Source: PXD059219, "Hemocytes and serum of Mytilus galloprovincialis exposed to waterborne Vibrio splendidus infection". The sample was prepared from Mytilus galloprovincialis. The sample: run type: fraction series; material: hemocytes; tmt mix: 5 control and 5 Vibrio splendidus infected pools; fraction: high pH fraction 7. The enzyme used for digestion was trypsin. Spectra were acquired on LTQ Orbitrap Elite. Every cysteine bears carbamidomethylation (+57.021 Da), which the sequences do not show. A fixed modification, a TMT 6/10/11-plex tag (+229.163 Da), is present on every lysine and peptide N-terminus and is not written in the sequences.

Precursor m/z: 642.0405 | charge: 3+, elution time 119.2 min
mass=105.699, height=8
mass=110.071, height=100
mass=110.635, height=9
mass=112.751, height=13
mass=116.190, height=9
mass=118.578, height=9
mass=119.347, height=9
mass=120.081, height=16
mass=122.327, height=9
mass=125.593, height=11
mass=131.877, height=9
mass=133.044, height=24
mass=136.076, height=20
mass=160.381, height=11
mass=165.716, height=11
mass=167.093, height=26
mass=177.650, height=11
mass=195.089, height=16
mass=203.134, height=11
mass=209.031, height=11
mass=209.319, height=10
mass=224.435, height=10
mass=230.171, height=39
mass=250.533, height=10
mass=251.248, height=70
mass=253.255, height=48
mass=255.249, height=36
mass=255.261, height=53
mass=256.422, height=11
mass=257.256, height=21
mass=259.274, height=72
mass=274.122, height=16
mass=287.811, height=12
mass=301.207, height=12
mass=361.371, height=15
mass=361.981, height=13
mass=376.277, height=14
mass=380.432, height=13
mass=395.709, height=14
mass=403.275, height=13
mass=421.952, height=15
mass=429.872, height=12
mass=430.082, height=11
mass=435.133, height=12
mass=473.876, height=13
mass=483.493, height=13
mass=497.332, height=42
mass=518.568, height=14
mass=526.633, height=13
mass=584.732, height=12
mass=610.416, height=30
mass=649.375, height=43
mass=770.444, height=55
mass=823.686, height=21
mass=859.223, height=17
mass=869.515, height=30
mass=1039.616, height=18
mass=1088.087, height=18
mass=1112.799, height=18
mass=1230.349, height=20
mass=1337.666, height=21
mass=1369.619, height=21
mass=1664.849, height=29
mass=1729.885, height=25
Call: APVICVLGHVDTGK (99%)
PTMs: only the fixed ones; Precursor error: -1.1 ppm; Share of listed intensity explained: 30%; Cleavages seen: 8 of 13; From protein: Translation initiation factor 5B (MGAL_10B091535, A0A8B6DLN3); Precursor neutral mass: 1923.100 Da
Ion assignments:
mass=105.699, height=8 (?)
mass=110.071, height=100 (imm(H))
mass=110.635, height=9 (?)
mass=112.751, height=13 (?)
mass=116.190, height=9 (?)
mass=118.578, height=9 (?)
mass=119.347, height=9 (?)
mass=120.081, height=16 (?)
mass=122.327, height=9 (?)
mass=125.593, height=11 (?)
mass=131.877, height=9 (?)
mass=133.044, height=24 (imm(C(cam)))
mass=136.076, height=20 (?)
mass=160.381, height=11 (?)
mass=165.716, height=11 (?)
mass=167.093, height=26 (?)
mass=177.650, height=11 (?)
mass=195.089, height=16 (?)
mass=203.134, height=11 (?)
mass=209.031, height=11 (?)
mass=209.319, height=10 (?)
mass=224.435, height=10 (?)
mass=230.171, height=39 (whole tag)
mass=250.533, height=10 (?)
mass=251.248, height=70 (?)
mass=253.255, height=48 (?)
mass=255.249, height=36 (?)
mass=255.261, height=53 (?)
mass=256.422, height=11 (?)
mass=257.256, height=21 (?)
mass=259.274, height=72 (?)
mass=274.122, height=16 (?)
mass=287.811, height=12 (?)
mass=301.207, height=12 (b1)
mass=361.371, height=15 (?)
mass=361.981, height=13 (?)
mass=376.277, height=14 (y1)
mass=380.432, height=13 (?)
mass=395.709, height=14 (?)
mass=403.275, height=13 (?)
mass=421.952, height=15 (?)
mass=429.872, height=12 (?)
mass=430.082, height=11 (?)
mass=435.133, height=12 (?)
mass=473.876, height=13 (?)
mass=483.493, height=13 (?)
mass=497.332, height=42 (b3)
mass=518.568, height=14 (?)
mass=526.633, height=13 (?)
mass=584.732, height=12 (?)
mass=610.416, height=30 (b4)
mass=649.375, height=43 (y4)
mass=770.444, height=55 (b5)
mass=823.686, height=21 (?)
mass=859.223, height=17 (?)
mass=869.515, height=30 (b6)
mass=1039.616, height=18 (b8)
mass=1088.087, height=18 (?)
mass=1112.799, height=18 (?)
mass=1230.349, height=20 (?)
mass=1337.666, height=21 (?)
mass=1369.619, height=21 (?)
mass=1664.849, height=29 (?)
mass=1729.885, height=25 (?)